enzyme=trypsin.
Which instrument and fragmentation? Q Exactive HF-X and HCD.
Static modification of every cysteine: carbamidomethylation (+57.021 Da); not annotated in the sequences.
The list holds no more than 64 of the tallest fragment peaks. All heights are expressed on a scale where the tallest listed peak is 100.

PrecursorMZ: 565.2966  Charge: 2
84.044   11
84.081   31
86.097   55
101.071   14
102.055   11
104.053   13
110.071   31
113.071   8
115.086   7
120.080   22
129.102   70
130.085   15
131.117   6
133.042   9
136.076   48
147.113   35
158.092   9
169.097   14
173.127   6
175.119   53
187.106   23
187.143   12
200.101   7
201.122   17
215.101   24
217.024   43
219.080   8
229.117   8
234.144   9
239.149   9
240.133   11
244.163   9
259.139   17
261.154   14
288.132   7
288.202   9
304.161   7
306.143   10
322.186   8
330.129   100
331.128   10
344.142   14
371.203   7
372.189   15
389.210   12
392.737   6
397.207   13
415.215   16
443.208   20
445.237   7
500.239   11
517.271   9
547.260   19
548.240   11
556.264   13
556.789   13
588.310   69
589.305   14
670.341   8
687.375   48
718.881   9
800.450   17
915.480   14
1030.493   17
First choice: VDDLVAQQNK 0.99
Mods: none; Share of listed intensity explained: 59%; Backbone bonds with an ion: 9 of 9; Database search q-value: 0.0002; Observed mass: 1128.579 Da; Residues the ladder does not order: none
Ion assignments:
  147.113 y1
  261.154 y2
  389.210 y3
  517.271 y4
  588.310 y5
  687.375 y6
  800.450 y7
  915.480 y8
  1030.493 y9
  215.101 b2
  330.129 b3
  443.208 b4
  129.102 y1-H2O
  130.085 y1-NH3
  371.203 y3-H2O
  372.189 y3-NH3
  500.239 y4-NH3
  670.341 y6-NH3
  187.106 a2
  415.215 a4
  556.789 prec-NH3++
  200.101 int. AQ
  201.122 int. DL-CO
  229.117 int. DL
  344.142 int. DDL
  84.044 immonium Q-NH3
  84.081 immonium K-NH3
  86.097 immonium L/I
  101.071 immonium Q